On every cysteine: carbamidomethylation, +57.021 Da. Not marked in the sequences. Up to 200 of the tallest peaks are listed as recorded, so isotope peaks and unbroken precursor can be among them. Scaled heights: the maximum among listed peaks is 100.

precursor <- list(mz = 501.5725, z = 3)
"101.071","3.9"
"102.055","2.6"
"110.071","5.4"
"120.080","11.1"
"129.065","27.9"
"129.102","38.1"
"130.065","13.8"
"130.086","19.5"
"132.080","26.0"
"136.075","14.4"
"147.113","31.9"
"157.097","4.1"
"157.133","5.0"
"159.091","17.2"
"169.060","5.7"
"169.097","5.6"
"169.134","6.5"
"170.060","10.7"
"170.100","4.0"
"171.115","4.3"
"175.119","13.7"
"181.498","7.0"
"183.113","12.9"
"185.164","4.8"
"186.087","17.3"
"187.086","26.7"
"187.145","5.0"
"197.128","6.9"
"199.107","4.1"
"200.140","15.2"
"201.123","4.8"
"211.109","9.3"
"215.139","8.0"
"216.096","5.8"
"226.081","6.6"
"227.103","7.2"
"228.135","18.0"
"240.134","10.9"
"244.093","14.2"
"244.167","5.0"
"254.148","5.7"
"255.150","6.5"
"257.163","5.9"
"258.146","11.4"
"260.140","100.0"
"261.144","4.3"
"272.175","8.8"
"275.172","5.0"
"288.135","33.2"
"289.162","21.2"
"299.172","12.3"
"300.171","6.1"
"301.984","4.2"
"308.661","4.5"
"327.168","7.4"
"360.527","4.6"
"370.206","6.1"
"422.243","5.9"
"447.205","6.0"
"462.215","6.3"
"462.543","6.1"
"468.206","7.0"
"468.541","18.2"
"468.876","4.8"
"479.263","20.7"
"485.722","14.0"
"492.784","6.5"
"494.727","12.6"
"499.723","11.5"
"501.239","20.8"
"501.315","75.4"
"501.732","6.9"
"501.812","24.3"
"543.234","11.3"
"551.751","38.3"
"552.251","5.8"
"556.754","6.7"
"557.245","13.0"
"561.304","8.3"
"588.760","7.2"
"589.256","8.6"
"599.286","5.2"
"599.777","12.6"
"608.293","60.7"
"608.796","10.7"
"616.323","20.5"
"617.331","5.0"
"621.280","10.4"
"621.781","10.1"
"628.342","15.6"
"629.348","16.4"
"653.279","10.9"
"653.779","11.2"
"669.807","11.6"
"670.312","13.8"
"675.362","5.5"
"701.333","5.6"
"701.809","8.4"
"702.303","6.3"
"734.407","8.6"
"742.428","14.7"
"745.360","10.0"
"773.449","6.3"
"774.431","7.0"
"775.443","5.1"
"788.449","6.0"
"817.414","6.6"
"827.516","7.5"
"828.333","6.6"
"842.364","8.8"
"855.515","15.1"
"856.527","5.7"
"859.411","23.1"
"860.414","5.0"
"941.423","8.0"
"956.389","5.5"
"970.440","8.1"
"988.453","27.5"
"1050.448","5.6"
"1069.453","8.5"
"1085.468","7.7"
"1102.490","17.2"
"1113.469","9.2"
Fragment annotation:
imm. Q 101.071
imm. E 102.055
imm. H 110.071
imm. F 120.080
y1-H2O+ 129.102
y1-NH3+ 130.086
y1+ 147.113
imm. W 159.091
int. LN-CO 200.140
int. NE-CO 216.096
int. NE-H2O 226.081
int. LN 228.135
y4++ 240.134
int. NE 244.093
y2-H2O+ 257.163
y2-NH3+ 258.146
a2+ 260.140
a2+ M+1 261.144
int. WL-CO 272.175
y2+ 275.172
b2+ 288.135
int. WL 300.171
y5++ 308.661
y3+ 422.243
y4+ 479.263
y8-H2O++ 485.722
y8++ 494.727
y9-NH3++ 543.234
y9++ 551.751
y9++ M+1 552.251
y5-NH3+ 599.286
y10-NH3++ 599.777
y10++ 608.293
y10++ M+1 608.796
y5+ 616.323
y5+ M+1 617.331
b11-H2O++ 669.807
b11-H2O++ M+1 670.312
y11++ 701.333
y6+ 745.360
y7+ 859.411
y7+ M+1 860.414
y8-H2O+ 970.440
y8+ 988.453
y9-NH3+ 1085.468
y9+ 1102.490
Putative peptide: TWLNENEHGFQK
P(correct): 0.99
Runners-up: none found
PTMs: none
Calculated monoisotopic mass: 1501.6950 Da
Precursor mass error: +0.5 ppm
Protein: Uncharacterized protein (KIW84_024496, A0A9D5B7S8)
Position in protein: 96-107
Organism: Pisum sativum
Residues whose order the peaks leave open: none

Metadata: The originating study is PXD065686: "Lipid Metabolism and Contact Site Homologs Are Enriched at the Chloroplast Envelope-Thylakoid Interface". Sampled organism(s): Lathyrus oleraceus. Conditions of this sample: material: chloroplast membrane fraction; extract: sucrose gradient membrane fraction, in-gel tryptic digest. The proteins were cleaved with trypsin. The peptides were measured on Orbitrap Eclipse.